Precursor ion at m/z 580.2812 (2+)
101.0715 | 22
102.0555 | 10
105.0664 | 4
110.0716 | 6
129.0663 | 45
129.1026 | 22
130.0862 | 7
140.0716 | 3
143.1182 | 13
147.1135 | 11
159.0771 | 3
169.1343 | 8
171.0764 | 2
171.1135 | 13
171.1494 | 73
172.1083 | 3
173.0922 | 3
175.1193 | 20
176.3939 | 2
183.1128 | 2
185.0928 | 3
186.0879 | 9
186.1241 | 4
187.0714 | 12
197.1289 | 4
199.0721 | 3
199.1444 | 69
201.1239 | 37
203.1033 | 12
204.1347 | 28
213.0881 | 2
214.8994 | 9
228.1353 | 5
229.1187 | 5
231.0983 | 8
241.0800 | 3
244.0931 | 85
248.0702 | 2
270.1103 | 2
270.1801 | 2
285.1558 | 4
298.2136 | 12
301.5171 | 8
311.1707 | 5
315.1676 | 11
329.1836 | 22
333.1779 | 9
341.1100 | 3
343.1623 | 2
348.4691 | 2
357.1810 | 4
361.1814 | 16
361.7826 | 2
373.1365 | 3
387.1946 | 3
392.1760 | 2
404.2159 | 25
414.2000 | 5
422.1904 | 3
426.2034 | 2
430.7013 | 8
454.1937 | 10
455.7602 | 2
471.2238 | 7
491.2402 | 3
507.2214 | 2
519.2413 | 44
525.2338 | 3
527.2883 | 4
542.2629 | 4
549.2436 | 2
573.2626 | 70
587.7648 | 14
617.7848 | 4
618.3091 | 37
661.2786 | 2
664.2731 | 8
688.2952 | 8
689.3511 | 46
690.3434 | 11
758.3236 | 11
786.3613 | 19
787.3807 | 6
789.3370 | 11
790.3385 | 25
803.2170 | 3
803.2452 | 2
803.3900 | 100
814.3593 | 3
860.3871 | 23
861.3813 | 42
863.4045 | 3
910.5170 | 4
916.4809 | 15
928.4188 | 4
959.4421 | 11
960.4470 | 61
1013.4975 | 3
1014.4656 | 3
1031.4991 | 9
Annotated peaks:
* 147.1135 = y1
* 204.1347 = y2
* 333.1779 = y3
* 404.2159 = y4
* 519.2413 = y5
* 618.3091 = y6
* 689.3511 = y7
* 803.3900 = y8
* 916.4809 = y9
* 1031.4991 = y10
* 129.0663 = b2
* 244.0931 = b3
* 357.1810 = b4
* 471.2238 = b5
* 542.2629 = b6
* 129.1026 = y1-H2O
* 130.0862 = y1-NH3
* 186.1241 = y2-H2O
* 315.1676 = y3-H2O
* 387.1946 = y4-NH3
* 786.3613 = y8-NH3
* 1013.4975 = y10-H2O
* 1014.4656 = y10-NH3
* 454.1937 = b5-NH3
* 525.2338 = b6-NH3
* 101.0715 = a2
* 329.1836 = a4
* 143.1182 = AV-CO internal
* 159.0771 = AD-CO internal
* 171.1135 = AV internal
* 186.0879 = NA internal
* 187.0714 = AD internal
* 201.1239 = DI-CO internal
* 228.1353 = IN internal
* 229.1187 = DI internal
* 285.1558 = NAV internal
* 343.1623 = DIN internal
* 373.1365 = DAEG internal
* 414.2000 = ADIN internal
* 102.0555 = imm. E
Interpretation: GADINAVDAEGK, 99%
Modifications: none
Calculated monoisotopic mass: 1158.5517 Da
Precursor mass error: -3.3 ppm
Matched intensity: 52%
Bonds covered: 10 of 11
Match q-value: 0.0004
Protein match: Arf-GAP with coiled-coil, ANK repeat and PH domain-containing protein (ACAP1, A0A8V0XEN4)
Organism: Gallus gallus
Neutral mass: 1158.548 Da
Order taken from the database: G1-A2

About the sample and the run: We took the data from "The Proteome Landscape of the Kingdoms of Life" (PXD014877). Sample conditions: organism: Gallus gallus; fraction: high-pH fraction 7. The peptides come from proteins digested with trypsin. Note that the data were acquired on Q Exactive with HCD fragmentation.